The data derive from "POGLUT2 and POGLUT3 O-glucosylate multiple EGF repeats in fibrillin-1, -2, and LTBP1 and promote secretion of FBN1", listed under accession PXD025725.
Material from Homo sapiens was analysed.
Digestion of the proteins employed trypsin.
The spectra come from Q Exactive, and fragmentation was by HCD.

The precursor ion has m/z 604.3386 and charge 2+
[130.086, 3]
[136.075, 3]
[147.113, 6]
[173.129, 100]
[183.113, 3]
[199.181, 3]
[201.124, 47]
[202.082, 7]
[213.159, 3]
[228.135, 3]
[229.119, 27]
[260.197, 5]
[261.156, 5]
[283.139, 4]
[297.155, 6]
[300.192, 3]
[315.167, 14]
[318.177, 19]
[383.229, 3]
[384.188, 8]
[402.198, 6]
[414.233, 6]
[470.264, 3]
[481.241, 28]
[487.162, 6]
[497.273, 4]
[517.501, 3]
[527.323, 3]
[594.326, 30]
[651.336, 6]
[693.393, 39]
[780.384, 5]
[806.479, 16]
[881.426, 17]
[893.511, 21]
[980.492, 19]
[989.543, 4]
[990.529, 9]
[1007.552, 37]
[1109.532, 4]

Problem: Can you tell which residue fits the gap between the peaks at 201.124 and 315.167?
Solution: Between the peaks lies a gap of 114.043, matching asparagine (N), for which the residue mass is 114.043.

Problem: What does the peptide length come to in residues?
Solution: Its length is 11 residues.

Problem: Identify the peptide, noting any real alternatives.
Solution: SLNSLVLYGNK
Confidence: very high, 99%

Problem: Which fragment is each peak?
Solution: y1+ at 147.113; y2+ at 261.156; y3+ at 318.177; y4+ at 481.241; y5+ at 594.326; y6+ at 693.393; y7+ at 806.479; y8+ at 893.511; y9+ at 1007.552; b2+ at 201.124; b3+ at 315.167; b4+ at 402.198; y1-NH3+ at 130.086; y9-H2O+ at 989.543; y9-NH3+ at 990.529; b2-H2O+ at 183.113; b3-H2O+ at 297.155; b4-H2O+ at 384.188; b5-H2O+ at 497.273; a2+ at 173.129; NS internal at 202.082; LV internal at 213.159; LN internal at 228.135; SLV internal at 300.192; NSLV internal at 414.233; immonium Y at 136.075

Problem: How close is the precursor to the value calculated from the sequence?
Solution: Expected m/z 604.3377; deviation +1.5 ppm.

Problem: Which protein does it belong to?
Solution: Slit homolog 1 protein (SLIT1, O75093), residues 358 to 368; it is shared, with other genes numbering 1.